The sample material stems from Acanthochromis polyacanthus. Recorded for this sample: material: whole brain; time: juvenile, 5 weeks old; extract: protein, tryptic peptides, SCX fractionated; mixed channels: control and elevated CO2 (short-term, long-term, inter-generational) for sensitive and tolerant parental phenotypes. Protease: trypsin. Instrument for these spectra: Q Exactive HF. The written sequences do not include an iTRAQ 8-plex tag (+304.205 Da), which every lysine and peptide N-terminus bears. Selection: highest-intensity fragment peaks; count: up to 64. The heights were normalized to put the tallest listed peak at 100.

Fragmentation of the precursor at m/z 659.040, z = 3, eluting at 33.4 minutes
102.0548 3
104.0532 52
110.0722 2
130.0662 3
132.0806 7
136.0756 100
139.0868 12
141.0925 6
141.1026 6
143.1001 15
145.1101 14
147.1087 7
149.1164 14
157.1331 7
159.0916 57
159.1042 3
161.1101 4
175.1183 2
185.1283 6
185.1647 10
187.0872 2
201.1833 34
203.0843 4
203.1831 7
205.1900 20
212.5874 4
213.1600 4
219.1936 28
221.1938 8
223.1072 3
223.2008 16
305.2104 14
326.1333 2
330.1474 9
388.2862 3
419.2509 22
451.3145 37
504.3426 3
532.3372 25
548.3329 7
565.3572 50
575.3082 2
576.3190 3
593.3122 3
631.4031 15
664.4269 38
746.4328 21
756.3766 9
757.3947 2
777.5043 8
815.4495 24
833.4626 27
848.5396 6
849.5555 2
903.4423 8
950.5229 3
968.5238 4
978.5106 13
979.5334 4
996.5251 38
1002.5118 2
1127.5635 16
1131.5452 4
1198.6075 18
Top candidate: NLVDSYMAIVNK
How sure: 99%
Monoisotopic mass: 1974.1070 Da
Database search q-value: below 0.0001
Protein: Interferon-induced GTP-binding protein Mx (A0A3Q1GSW4)
Organism: Acanthochromis polyacanthus
Precursor neutral mass: 1974.098 Da
Interpreted peaks: imm. M = 104.0532, imm. Y = 136.0756, internal-AI-CO = 157.1331, internal-AI = 185.1283, internal-LV-CO = 185.1647, internal-MA = 203.0843, internal-LV = 213.1600, cleaved tag = 305.2104, b1 = 419.2509, y1 = 451.3145, a2 = 504.3426, b2 = 532.3372, y2-NH3 = 548.3329, y2 = 565.3572, b3 = 631.4031, y3 = 664.4269, b4 = 746.4328, y4 = 777.5043, b5-H2O = 815.4495, b5 = 833.4626, y5 = 848.5396, a6 = 968.5238, b6-H2O = 978.5106, b6 = 996.5251, b7 = 1127.5635, b8 = 1198.6075